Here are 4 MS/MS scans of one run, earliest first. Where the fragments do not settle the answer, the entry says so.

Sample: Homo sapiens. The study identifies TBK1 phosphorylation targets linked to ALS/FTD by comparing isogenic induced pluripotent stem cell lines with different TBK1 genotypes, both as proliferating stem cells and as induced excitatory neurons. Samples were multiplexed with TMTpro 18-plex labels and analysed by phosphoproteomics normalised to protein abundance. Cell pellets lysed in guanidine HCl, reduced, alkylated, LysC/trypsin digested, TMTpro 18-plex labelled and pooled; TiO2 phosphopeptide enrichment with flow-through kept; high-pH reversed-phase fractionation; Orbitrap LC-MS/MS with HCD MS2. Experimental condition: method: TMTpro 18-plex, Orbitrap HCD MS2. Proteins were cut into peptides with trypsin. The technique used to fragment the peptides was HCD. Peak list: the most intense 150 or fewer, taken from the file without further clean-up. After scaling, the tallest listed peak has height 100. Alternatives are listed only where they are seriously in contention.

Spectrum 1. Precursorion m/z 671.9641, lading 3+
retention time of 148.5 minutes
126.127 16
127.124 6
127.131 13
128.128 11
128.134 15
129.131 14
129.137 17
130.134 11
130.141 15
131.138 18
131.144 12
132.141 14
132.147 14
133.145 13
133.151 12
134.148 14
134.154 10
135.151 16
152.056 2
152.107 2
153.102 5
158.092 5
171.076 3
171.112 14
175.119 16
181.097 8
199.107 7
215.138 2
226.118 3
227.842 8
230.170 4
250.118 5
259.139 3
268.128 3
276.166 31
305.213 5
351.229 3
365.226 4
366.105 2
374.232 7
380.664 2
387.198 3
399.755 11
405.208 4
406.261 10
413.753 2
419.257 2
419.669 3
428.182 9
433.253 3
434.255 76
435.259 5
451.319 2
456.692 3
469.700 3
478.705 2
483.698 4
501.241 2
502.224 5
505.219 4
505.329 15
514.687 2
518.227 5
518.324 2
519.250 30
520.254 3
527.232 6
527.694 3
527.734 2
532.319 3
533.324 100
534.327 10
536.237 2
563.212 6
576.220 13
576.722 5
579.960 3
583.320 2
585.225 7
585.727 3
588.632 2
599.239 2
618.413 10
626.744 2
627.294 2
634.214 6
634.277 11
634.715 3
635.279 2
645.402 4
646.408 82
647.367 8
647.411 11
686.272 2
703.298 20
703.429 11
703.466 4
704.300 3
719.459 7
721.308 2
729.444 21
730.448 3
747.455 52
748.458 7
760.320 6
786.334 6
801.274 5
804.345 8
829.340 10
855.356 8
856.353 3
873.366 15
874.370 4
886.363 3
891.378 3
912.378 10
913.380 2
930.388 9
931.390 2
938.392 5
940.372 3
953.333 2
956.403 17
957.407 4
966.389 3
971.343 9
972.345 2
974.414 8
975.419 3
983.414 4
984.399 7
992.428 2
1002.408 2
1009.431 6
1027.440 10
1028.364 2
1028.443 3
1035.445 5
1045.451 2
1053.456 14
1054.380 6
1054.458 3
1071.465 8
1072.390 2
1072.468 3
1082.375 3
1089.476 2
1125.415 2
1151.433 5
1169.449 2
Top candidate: (+304.21)-EVLTPT(+79.97)STS(+79.97)DNETR (low, 55%) or (+304.21)-EVLTPTS(+79.97)TS(+79.97)DNETR (very low, 30%)
Same sequence; the site is what is uncertain.
Fragment annotation, taking the likeliest candidate:
m/z 126.127: reporter ion
m/z 127.124: reporter ion
m/z 127.131: reporter ion
m/z 128.128: reporter ion
m/z 128.134: reporter ion
m/z 129.131: reporter ion
m/z 129.137: reporter ion
m/z 130.134: reporter ion
m/z 130.141: reporter ion
m/z 131.138: reporter ion
m/z 131.144: reporter ion
m/z 132.141: reporter ion
m/z 132.147: reporter ion
m/z 133.145: reporter ion
m/z 133.151: reporter ion
m/z 134.148: reporter ion
m/z 134.154: reporter ion
m/z 135.151: reporter ion
m/z 158.092: y1-NH3
m/z 171.112: internal TP-CO
m/z 175.119: y1
m/z 181.097: internal TP-H2O
m/z 199.107: internal TP
m/z 215.138: internal LT
m/z 259.139: y2-NH3
m/z 276.166: y2
m/z 305.213: cleaved tag
m/z 366.105: internal PT(+79.97)S
m/z 387.198: y3-H2O
m/z 405.208: y3
m/z 406.261: a1
m/z 434.255: b1
m/z 435.259: b1 13C
m/z 501.241: y4-H2O
m/z 502.224: y4-NH3
m/z 505.329: a2
m/z 519.250: y4
m/z 520.254: y4 13C
m/z 533.324: b2
m/z 534.327: b2 13C
m/z 585.225: y10-H3PO4++
m/z 585.727: y10-H3PO4++ 13C
m/z 618.413: a3
m/z 634.214: y10++
m/z 634.277: y5
m/z 634.715: y10++ 13C
m/z 635.279: y5 13C
m/z 646.408: b3
m/z 647.411: b3 13C
m/z 703.298: y6-H3PO4
m/z 704.300: y6-H3PO4 13C
m/z 719.459: a4
m/z 729.444: b4-H2O
m/z 730.448: b4-H2O 13C
m/z 747.455: b4
m/z 748.458: b4 13C
m/z 801.274: y6
m/z 804.345: y7-H3PO4
m/z 891.378: y8-H3PO4
m/z 971.343: y8-H2O
m/z 972.345: y8-H2O 13C
m/z 1072.390: y9-H3PO4
m/z 1169.449: y10-H3PO4

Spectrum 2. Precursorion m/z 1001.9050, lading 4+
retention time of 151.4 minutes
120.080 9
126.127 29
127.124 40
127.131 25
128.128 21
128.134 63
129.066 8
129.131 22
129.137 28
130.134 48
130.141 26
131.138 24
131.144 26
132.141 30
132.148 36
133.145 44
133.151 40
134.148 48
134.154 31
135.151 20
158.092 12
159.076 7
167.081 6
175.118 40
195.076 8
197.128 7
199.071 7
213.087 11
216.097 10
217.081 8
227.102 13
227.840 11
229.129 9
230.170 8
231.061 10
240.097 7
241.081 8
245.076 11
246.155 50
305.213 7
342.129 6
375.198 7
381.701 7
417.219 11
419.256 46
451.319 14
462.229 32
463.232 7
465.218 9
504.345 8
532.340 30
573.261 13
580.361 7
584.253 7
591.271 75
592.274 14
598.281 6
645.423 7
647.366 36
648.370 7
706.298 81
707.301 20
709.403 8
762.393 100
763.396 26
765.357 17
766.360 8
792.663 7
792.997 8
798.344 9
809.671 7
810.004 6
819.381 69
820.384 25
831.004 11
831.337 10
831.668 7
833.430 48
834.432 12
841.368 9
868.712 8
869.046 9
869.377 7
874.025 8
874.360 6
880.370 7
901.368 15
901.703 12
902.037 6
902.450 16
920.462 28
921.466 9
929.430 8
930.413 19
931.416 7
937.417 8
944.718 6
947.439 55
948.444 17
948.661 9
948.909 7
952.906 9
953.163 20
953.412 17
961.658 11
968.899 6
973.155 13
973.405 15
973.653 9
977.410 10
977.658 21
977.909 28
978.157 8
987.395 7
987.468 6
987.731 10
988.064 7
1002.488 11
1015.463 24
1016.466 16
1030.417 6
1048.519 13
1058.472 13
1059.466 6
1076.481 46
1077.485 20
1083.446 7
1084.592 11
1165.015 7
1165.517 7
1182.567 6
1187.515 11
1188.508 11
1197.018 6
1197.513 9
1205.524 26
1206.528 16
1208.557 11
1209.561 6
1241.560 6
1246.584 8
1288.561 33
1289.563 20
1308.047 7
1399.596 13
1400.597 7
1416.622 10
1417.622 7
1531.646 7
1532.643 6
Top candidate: (+304.21)-NIDDASQM(+15.99)DLFHRDS(+79.97)DDDQT(+79.97)EEQLDESEAR (high, 99%)
Fragment annotation:
m/z 120.080: imm(F)
m/z 126.127: reporter ion
m/z 127.124: reporter ion
m/z 127.131: reporter ion
m/z 128.128: reporter ion
m/z 128.134: reporter ion
m/z 129.131: reporter ion
m/z 129.137: reporter ion
m/z 130.134: reporter ion
m/z 130.141: reporter ion
m/z 131.138: reporter ion
m/z 131.144: reporter ion
m/z 132.141: reporter ion
m/z 132.148: reporter ion
m/z 133.145: reporter ion
m/z 133.151: reporter ion
m/z 134.148: reporter ion
m/z 134.154: reporter ion
m/z 135.151: reporter ion
m/z 158.092: y1-NH3
m/z 159.076: internal AS
m/z 175.118: y1
m/z 199.071: internal ES-H2O
m/z 216.097: internal SQ
m/z 217.081: internal ES
m/z 229.129: y2-NH3
m/z 231.061: internal DD
m/z 245.076: internal DE
m/z 246.155: y2
m/z 305.213: cleaved tag
m/z 375.198: y3
m/z 419.256: b1
m/z 462.229: y4
m/z 463.232: y4 13C
m/z 465.218: y8-H2O++
m/z 504.345: a2
m/z 532.340: b2
m/z 573.261: y5-H2O
m/z 591.271: y5
m/z 592.274: y5 13C
m/z 647.366: b3
m/z 648.370: b3 13C
m/z 706.298: y6
m/z 707.301: y6 13C
m/z 762.393: b4
m/z 763.396: b4 13C
m/z 792.663: b17+++
m/z 792.997: b17+++ 13C
m/z 819.381: y7
m/z 820.384: y7 13C
m/z 831.004: b18+++
m/z 831.337: b18+++ 13C
m/z 831.668: b18+++ 13C2
m/z 833.430: b5
m/z 834.432: b5 13C
m/z 902.450: b6-H2O
m/z 920.462: b6
m/z 921.466: b6 13C
m/z 929.430: y8-H2O
m/z 930.413: y8-NH3
m/z 931.416: y8-NH3 13C
m/z 947.439: y8
m/z 948.444: y8 13C
m/z 977.410: p-H3PO4++++
m/z 977.658: p-H3PO4++++ 13C
m/z 977.909: p-H3PO4++++ 13C2
m/z 978.157: p-H3PO4++++ 13C3
m/z 1048.519: b7
m/z 1058.472: y9-H2O
m/z 1059.466: y9-H2O 13C
m/z 1076.481: y9
m/z 1077.485: y9 13C
m/z 1187.515: y10-H2O
m/z 1188.508: y10-H2O 13C
m/z 1197.018: b18-H3PO4++
m/z 1197.513: b18-H3PO4++ 13C
m/z 1205.524: y10
m/z 1206.528: y10 13C
m/z 1246.584: b9-CH4SO
m/z 1288.561: y11-H3PO4
m/z 1289.563: y11-H3PO4 13C
m/z 1416.622: y12-H3PO4
m/z 1417.622: y12-H3PO4 13C
m/z 1531.646: y13-H3PO4
m/z 1532.643: y13-H3PO4 13C

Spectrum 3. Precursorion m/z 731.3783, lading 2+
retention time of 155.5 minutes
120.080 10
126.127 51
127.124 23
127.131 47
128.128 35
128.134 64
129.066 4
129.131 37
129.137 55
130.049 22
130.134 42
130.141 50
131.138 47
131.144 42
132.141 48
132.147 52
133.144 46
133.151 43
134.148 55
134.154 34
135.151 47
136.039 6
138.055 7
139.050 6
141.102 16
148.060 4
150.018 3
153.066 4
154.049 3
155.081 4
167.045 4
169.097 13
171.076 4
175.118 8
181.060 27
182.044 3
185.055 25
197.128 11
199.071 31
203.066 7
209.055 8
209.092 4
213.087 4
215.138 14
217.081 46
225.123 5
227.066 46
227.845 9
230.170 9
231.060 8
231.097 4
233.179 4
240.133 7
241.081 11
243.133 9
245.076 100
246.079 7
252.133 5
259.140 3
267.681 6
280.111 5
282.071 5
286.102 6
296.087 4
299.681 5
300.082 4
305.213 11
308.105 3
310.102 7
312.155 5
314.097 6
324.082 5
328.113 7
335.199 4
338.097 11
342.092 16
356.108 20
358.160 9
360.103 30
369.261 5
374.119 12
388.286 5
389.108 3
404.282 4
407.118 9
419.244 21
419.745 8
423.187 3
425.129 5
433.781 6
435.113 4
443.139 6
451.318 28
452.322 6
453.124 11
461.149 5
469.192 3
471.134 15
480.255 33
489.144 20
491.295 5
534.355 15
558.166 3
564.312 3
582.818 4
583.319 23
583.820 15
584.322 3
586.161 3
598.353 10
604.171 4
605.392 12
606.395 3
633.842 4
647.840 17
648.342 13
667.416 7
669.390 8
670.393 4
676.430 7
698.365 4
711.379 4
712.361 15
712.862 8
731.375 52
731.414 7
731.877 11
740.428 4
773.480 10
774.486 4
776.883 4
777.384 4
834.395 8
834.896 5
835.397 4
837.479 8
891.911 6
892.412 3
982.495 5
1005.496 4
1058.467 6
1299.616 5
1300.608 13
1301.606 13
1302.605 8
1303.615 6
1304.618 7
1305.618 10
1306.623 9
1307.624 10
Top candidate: (+304.21)-VC(+57.02)FVGDGFTR (fairly high, 90%)
Fragment annotation:
m/z 120.080: imm(F)
m/z 126.127: reporter ion
m/z 127.124: reporter ion
m/z 127.131: reporter ion
m/z 128.128: reporter ion
m/z 128.134: reporter ion
m/z 129.131: reporter ion
m/z 129.137: reporter ion
m/z 130.134: reporter ion
m/z 130.141: reporter ion
m/z 131.138: reporter ion
m/z 131.144: reporter ion
m/z 132.141: reporter ion
m/z 132.147: reporter ion
m/z 133.144: reporter ion
m/z 133.151: reporter ion
m/z 134.148: reporter ion
m/z 134.154: reporter ion
m/z 135.151: reporter ion
m/z 175.118: y1
m/z 259.140: y2-NH3
m/z 305.213: cleaved tag
m/z 404.282: b1
m/z 480.255: y4
m/z 564.312: b2
m/z 711.379: b3
m/z 731.375: p++
m/z 731.877: p++ 13C
m/z 982.495: b6
m/z 1058.467: y9

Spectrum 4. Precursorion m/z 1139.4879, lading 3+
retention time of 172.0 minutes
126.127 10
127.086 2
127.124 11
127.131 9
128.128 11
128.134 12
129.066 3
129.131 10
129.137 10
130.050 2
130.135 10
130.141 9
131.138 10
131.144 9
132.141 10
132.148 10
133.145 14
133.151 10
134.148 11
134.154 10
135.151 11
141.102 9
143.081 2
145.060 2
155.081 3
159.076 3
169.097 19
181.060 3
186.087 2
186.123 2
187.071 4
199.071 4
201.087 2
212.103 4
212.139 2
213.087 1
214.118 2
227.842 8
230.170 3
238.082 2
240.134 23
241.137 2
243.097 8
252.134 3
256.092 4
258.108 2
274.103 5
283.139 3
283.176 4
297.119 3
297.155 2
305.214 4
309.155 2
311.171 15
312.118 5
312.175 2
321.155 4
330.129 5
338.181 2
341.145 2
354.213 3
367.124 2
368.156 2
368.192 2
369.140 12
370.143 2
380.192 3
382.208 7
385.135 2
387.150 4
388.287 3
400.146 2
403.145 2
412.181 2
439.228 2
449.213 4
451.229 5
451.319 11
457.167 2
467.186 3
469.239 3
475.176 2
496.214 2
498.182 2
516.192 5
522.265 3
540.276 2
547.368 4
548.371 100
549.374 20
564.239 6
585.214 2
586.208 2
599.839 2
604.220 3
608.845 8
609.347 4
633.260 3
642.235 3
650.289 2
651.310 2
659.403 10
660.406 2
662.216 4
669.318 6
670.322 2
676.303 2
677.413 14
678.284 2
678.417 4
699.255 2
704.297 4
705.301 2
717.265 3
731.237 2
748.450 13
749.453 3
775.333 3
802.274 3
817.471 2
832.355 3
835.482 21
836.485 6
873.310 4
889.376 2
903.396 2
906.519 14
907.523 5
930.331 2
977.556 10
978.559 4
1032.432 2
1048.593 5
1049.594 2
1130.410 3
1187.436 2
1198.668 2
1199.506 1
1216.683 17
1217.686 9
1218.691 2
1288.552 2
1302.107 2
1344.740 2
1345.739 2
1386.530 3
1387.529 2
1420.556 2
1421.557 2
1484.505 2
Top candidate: (+42.01)-AESGESGGPPGS(+79.97)QDS(+79.97)AAGAEGAGAPAAAASAEPK(+304.21) (medium, 80%) or (+42.01)-AESGES(+79.97)GGPPGSQDS(+79.97)AAGAEGAGAPAAAASAEPK(+304.21) (very low, 5%) or something unlisted (very low, 15%)
Same sequence; the site is what is uncertain.
Fragment annotation, taking the likeliest candidate:
m/z 126.127: reporter ion
m/z 127.086: internal GP-CO
m/z 127.124: reporter ion
m/z 127.131: reporter ion
m/z 128.128: reporter ion
m/z 128.134: reporter ion
m/z 129.066: internal AG
m/z 129.131: reporter ion
m/z 129.137: reporter ion
m/z 130.135: reporter ion
m/z 130.141: reporter ion
m/z 131.138: reporter ion
m/z 131.144: reporter ion
m/z 132.141: reporter ion
m/z 132.148: reporter ion
m/z 133.145: reporter ion
m/z 133.151: reporter ion
m/z 134.148: reporter ion
m/z 134.154: reporter ion
m/z 135.151: reporter ion
m/z 141.102: internal AP-CO
m/z 143.081: internal AA
m/z 145.060: internal SG
m/z 155.081: internal GP
m/z 159.076: internal AS
m/z 169.097: internal AP
m/z 186.087: internal GAG
m/z 187.071: internal GE
m/z 201.087: internal AE
m/z 212.103: internal GGP
m/z 214.118: internal AAA
m/z 240.134: internal APA
m/z 241.137: internal APA 13C
m/z 243.097: b2
m/z 252.134: internal GPP
m/z 256.092: internal ESG-H2O
m/z 258.108: internal GAE
m/z 274.103: internal ESG
m/z 297.155: internal AGAP
m/z 305.214: cleaved tag
m/z 309.155: internal GGPP
m/z 311.171: internal APAA
m/z 312.118: b3-H2O
m/z 312.175: internal APAA 13C
m/z 330.129: b3
m/z 369.140: b4-H2O
m/z 370.143: b4-H2O 13C
m/z 382.208: internal PAAAA
m/z 387.150: b4
m/z 403.145: internal ESGE
m/z 451.319: y1
m/z 469.239: internal PAAAAS
m/z 498.182: b5-H2O
m/z 516.192: b5
m/z 548.371: y2
m/z 549.374: y2 13C
m/z 585.214: b6-H2O
m/z 599.839: y10-H2O++
m/z 608.845: y10++
m/z 609.347: y10++ 13C
m/z 642.235: b7-H2O
m/z 659.403: y3-H2O
m/z 660.406: y3-H2O 13C
m/z 662.216: internal PPGS(+79.97)QD
m/z 677.413: y3
m/z 678.417: y3 13C
m/z 699.255: b8-H2O
m/z 717.265: b8
m/z 748.450: y4
m/z 749.453: y4 13C
m/z 817.471: y5-H2O
m/z 835.482: y5
m/z 836.485: y5 13C
m/z 906.519: y6
m/z 907.523: y6 13C
m/z 977.556: y7
m/z 978.559: y7 13C
m/z 1048.593: y8
m/z 1049.594: y8 13C
m/z 1198.668: y10-H2O
m/z 1216.683: y10
m/z 1217.686: y10 13C
m/z 1218.691: y10 13C2
m/z 1344.740: y12
m/z 1345.739: y12 13C